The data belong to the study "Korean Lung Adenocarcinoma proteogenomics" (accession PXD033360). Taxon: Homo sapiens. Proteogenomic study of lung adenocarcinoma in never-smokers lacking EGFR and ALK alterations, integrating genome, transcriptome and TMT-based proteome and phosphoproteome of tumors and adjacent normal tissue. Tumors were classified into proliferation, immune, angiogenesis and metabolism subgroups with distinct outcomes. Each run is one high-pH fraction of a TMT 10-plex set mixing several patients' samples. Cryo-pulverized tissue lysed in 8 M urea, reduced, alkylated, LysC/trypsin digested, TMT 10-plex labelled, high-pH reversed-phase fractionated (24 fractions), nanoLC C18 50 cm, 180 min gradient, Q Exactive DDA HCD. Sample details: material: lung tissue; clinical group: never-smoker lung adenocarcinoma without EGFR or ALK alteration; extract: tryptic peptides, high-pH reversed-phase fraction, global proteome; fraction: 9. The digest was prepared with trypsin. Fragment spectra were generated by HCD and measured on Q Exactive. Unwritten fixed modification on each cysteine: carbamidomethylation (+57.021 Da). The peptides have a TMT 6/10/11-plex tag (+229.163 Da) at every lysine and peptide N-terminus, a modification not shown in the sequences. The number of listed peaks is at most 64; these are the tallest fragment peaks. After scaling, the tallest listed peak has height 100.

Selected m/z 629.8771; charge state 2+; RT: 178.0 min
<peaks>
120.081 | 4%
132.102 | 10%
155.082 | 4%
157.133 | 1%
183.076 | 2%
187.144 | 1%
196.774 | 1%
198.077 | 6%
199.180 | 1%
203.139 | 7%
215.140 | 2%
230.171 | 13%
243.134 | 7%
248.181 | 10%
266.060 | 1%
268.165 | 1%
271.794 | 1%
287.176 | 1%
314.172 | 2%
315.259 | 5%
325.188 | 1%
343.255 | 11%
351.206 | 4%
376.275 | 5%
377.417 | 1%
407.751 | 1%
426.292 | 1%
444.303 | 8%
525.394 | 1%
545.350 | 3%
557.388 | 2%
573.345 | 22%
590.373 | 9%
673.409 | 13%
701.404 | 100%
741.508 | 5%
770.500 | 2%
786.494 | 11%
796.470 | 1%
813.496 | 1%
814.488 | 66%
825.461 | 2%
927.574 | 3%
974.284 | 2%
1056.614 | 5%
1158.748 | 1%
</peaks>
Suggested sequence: ITEQLIEAI [99%]
Error: +1.1 ppm | Bonds covered: 8 of 8 | Protein match: Calcium/calmodulin-dependent protein kinase type II subunit gamma (CAMK2G, Q13555) | Residues: 433-441 | Order not shown by the fragments: none
Peak assignments: y1+ at 132.102, y2+ at 203.139, IE-CO internal at 215.140, tag ion at 230.171, IE internal at 243.134, y3-H2O+ at 314.172, a1+ at 315.259, b1+ at 343.255, b2-H2O+ at 426.292, b2+ at 444.303, a3+ at 545.350, b3+ at 573.345, a4+ at 673.409, b4+ at 701.404, a5+ at 786.494, b5+ at 814.488, b6+ at 927.574, b7+ at 1056.614